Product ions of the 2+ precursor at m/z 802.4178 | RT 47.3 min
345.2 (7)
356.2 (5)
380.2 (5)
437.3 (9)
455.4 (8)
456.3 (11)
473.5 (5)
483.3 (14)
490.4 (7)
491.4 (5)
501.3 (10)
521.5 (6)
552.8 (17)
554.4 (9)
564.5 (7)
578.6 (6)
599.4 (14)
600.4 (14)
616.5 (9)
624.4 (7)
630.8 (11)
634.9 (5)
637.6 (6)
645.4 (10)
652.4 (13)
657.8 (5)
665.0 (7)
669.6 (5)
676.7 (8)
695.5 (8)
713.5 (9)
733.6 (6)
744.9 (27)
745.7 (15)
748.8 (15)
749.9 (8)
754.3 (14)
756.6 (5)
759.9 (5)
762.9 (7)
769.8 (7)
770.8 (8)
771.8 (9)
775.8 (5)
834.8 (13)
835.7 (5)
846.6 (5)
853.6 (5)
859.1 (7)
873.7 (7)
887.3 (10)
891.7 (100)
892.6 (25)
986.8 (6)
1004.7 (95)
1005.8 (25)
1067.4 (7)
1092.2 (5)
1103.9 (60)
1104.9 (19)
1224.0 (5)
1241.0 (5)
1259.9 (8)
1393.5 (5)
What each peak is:
490.4 y5
676.7 y7
733.6 y8
834.8 y9
891.7 y10
1004.7 y11
1103.9 y12
552.8 y12²⁺
1259.9 y14
630.8 y14²⁺
345.2 b4
501.3 b6
600.4 b7
713.5 b8
873.7 y10-H2O
986.8 y11-H2O
483.3 b6-H2O
695.5 b8-H2O
853.6 b10-H2O
835.7 y9 13C
892.6 y10 13C
1005.8 y11 13C
1104.9 y12 13C
Suggested sequence: N(deam)GGDGVVLGTGSVSGAKK, probability 0.98
Monoisotopic mass: 1602.8213 Da
Precursor error: -0.2 ppm
Share of listed intensity explained: 59%
Cleavages seen: 8 of 17
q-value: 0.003
Source protein: Cobalt-precorrin 5A hydrolase (cbiG, A0A8T5CAB2)
Protein positions: 203-220
Measured neutral mass: 1602.821 Da

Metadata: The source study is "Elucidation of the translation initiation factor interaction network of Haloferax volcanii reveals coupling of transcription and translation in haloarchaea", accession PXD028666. The biological material was derived from Haloferax volcanii. Conditions of this sample: material: cytoplasmic extract, nickel affinity eluate; extract: His6-tag co-affinity isolation, tryptic digest. Proteins were digested with trypsin. Spectra from LTQ Orbitrap Velos, fragmentation method CID. Expect fragment mass errors of up to 0.5 m/z.